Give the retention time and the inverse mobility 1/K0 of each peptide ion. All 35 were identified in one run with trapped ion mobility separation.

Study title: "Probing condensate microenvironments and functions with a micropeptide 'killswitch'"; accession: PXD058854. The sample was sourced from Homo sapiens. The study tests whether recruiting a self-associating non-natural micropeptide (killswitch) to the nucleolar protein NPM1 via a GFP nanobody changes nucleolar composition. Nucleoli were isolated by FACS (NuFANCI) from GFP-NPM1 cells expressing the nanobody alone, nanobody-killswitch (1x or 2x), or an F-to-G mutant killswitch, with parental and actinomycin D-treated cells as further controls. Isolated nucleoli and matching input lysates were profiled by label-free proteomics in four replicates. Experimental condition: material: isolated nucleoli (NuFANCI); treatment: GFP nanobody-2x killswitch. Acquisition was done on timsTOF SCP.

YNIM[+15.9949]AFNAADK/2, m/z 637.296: 29.0 min, 1/K0 0.922
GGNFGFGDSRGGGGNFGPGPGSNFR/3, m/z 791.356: 34.4 min, 1/K0 0.897
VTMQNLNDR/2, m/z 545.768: 18.2 min, 1/K0 0.864
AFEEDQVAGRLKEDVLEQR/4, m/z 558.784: 36.3 min, 1/K0 0.821
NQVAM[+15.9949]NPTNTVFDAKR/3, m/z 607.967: 23.9 min, 1/K0 0.869
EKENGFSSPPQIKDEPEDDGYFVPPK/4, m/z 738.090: 34.8 min, 1/K0 0.911
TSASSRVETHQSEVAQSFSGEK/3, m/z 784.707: 18.0 min, 1/K0 0.936
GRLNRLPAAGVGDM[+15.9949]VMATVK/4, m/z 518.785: 33.2 min, 1/K0 0.835
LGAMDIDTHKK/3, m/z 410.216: 16.9 min, 1/K0 0.694
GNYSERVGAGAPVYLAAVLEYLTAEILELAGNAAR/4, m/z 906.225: 66.3 min, 1/K0 1.206
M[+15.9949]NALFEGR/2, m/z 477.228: 22.5 min, 1/K0 0.797
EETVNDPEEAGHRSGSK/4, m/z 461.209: 11.3 min, 1/K0 0.749
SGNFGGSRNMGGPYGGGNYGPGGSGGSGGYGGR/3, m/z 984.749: 24.5 min, 1/K0 0.982
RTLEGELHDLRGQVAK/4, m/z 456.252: 27.8 min, 1/K0 0.769
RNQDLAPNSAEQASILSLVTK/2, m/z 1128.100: 44.6 min, 1/K0 1.284
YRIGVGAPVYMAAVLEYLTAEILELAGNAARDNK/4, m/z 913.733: 65.5 min, 1/K0 1.143
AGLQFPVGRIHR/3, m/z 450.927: 30.1 min, 1/K0 0.707
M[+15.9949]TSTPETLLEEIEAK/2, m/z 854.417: 49.0 min, 1/K0 1.105
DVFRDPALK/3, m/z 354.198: 25.9 min, 1/K0 0.683
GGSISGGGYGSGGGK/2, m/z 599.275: 12.3 min, 1/K0 0.880
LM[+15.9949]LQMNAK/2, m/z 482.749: 24.5 min, 1/K0 0.815
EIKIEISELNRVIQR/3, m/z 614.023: 42.0 min, 1/K0 0.908
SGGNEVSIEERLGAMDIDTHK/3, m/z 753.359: 35.6 min, 1/K0 0.971
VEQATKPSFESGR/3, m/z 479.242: 15.0 min, 1/K0 0.803
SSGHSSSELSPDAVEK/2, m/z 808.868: 16.9 min, 1/K0 1.035
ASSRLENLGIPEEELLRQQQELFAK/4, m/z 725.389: 47.7 min, 1/K0 0.932
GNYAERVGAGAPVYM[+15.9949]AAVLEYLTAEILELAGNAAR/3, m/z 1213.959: 64.7 min, 1/K0 1.166
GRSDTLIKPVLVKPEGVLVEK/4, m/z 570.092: 36.9 min, 1/K0 0.916
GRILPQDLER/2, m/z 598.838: 24.6 min, 1/K0 0.912
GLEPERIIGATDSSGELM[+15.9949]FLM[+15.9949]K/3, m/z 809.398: 45.5 min, 1/K0 0.934
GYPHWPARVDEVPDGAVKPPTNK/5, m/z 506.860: 31.8 min, 1/K0 0.867
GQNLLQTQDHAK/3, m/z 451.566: 16.0 min, 1/K0 0.743
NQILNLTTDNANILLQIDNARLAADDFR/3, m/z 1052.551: 58.6 min, 1/K0 1.102
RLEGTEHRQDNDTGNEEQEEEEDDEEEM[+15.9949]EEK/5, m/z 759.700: 16.7 min, 1/K0 0.984
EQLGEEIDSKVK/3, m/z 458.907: 22.8 min, 1/K0 0.759